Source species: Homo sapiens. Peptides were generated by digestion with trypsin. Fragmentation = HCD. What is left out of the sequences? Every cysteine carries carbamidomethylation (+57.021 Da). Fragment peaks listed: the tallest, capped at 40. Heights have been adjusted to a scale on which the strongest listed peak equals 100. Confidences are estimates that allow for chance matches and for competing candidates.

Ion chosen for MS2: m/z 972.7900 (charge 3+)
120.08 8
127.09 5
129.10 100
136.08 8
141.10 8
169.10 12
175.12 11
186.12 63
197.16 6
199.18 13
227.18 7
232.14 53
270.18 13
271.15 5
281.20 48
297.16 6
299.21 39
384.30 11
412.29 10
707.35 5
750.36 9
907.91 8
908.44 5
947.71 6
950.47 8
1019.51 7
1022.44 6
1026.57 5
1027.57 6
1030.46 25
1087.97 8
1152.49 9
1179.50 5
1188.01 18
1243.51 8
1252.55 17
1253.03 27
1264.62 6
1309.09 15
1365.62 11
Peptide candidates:
1) GKLIEAEDNMNCQMSNITVTYRDGR picked at isotope +1, probability 0.90
Mods: only the fixed ones; Calculated mass: 2914.3372 Da; Matched intensity: 64%; Protein: Small nuclear ribonucleoprotein Sm D3 (SNRPD3, P62318); Location: 30-54; Measured neutral mass: 2915.348 Da (M+1 peak); Residues the ladder does not order: G1-K2, N9-M10, N11-D23
Peaks accounted for:
mz,ion
136.08,imm. Y
141.10,b3-H2O^2
169.10,b2-NH3
175.12,y1
186.12,b2
199.18,internal-LI-CO
227.18,internal-LI
232.14,y2
281.20,b3-H2O
299.21,b3
384.30,a4
412.29,b4
750.36,y6-NH3
907.91,y15^2
950.47,y8-NH3
1030.46,y17^2
1087.97,y18^2
1152.49,y19^2
1179.50,y20-NH3^2
1188.01,y20^2
1243.51,y21-H2O^2
1264.62,y11-NH3
1309.09,y22^2
1365.62,y23^2